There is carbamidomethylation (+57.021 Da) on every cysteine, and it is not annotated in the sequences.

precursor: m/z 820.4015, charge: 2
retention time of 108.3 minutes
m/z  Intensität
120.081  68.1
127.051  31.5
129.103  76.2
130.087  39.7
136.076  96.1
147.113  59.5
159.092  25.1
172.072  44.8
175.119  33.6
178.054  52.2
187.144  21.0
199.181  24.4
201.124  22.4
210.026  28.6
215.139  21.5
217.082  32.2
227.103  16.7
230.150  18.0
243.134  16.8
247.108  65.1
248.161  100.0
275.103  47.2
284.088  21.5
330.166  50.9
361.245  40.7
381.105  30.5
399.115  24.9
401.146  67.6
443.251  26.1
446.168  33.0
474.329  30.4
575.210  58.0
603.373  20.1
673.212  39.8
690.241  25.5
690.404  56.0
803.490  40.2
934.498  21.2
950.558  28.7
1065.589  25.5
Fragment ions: 120.081 [F immonium]; 129.103 [y1-H2O]; 130.087 [y1-NH3]; 136.076 [Y immonium]; 147.113 [y1]; 172.072 [int(GN)]; 187.144 [int(IT-CO)]; 201.124 [int(LS)]; 215.139 [int(IT)]; 217.082 [int(SE)]; 230.150 [y2-H2O]; 243.134 [int(EL)]; 247.108 [a2]; 248.161 [y2]; 275.103 [b2]; 330.166 [int(LSE)]; 361.245 [y3]; 443.251 [int(LSEL)]; 446.168 [b4]; 474.329 [y4]; 575.210 [b5]; 603.373 [y5]; 673.212 [b6-NH3]; 690.241 [b6]; 690.404 [y6]; 803.490 [y7]; 950.558 [y8]; 1065.589 [y9]
Hits:
* (-17.03)-QYGNEDFLSELITK (prob. 99%)
Elemental formula: C74H110N16O26
Calculated mass: 1638.7777 Da
Precursor error: +6.5 ppm
Matched intensity: 76%
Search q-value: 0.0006

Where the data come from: Proteins were subjected to digestion with trypsin. Fragment spectra were generated by HCD and measured on Q Exactive.